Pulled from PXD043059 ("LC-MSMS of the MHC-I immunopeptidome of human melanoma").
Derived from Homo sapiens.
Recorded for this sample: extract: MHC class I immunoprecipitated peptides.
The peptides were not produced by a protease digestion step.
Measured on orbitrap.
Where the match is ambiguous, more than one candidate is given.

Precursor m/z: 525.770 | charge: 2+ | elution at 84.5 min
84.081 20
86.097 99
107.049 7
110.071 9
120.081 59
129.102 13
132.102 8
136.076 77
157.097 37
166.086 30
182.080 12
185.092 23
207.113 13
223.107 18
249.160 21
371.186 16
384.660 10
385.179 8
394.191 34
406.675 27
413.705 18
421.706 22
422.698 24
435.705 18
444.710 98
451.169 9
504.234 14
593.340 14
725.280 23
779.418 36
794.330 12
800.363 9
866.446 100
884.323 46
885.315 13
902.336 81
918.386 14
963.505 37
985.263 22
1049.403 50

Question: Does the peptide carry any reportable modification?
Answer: No, there is none to report.

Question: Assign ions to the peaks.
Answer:
- immonium L/I, 86.10
- immonium F, 120.08
- a2, 157.10
- y1, 166.09
- b2, 185.09
- y2, 223.11
- y5, 593.34
- y6, 779.42
- y7, 866.45
- y8, 963.51

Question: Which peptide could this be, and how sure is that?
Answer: SPSWRLTGF
Match confidence: 0.99